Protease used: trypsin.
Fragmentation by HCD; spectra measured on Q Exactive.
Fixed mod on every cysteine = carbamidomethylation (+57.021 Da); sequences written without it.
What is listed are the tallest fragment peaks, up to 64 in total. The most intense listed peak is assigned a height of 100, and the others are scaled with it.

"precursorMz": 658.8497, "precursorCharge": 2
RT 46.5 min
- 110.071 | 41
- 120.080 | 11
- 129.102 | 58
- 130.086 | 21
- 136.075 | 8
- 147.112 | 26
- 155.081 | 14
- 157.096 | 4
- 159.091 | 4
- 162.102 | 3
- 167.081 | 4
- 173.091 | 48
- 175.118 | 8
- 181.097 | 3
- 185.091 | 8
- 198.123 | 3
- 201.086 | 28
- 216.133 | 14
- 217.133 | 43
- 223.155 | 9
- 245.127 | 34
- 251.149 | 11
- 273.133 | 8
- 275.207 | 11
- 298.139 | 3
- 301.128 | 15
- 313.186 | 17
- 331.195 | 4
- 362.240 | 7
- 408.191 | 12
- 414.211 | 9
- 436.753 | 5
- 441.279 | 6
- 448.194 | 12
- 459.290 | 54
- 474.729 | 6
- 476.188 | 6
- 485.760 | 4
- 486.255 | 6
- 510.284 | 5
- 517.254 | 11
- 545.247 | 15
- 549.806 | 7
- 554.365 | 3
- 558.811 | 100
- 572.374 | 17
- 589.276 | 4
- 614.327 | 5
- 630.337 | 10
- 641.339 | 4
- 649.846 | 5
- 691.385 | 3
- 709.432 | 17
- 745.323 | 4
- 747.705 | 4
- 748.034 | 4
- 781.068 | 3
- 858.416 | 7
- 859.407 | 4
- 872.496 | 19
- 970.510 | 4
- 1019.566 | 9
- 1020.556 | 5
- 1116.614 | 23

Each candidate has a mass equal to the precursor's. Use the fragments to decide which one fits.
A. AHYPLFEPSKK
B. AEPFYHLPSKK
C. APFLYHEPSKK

Answer: B
b and y ions matched to peaks: 5 for A, 16 for B and 5 for C.

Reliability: 99%
Peak identities: 147.112 (y1), 275.207 (y2), 362.240 (y3), 459.290 (y4), 572.374 (y5), 709.432 (y6), 872.496 (y7), 436.753 (y7++), 1019.566 (y8), 510.284 (y8++), 1116.614 (y9), 558.811 (y9++), 201.086 (b2), 298.139 (b3), 745.323 (b6), 858.416 (b7), 129.102 (y1-H2O), 130.086 (y1-NH3), 441.279 (y4-H2O), 554.365 (y5-H2O), 549.806 (y9-H2O++), 614.327 (y10-H2O++), 173.091 (a2), 649.846 (parent-H2O++), 157.096 (internal PS-CO), 167.081 (internal PS-H2O), 185.091 (internal PS), 198.123 (internal SK-H2O), 216.133 (internal SK), 217.133 (internal PF-CO), 223.155 (internal HL-CO), 245.127 (internal PF), 251.149 (internal HL), 273.133 (internal YH-CO), 301.128 (internal YH), 313.186 (internal PSK), 408.191 (internal PFY), 414.211 (internal YHL), 448.194 (internal FYH), 545.247 (internal PFYH), 110.071 (Imm-H), 120.080 (Imm-F), 136.075 (Imm-Y)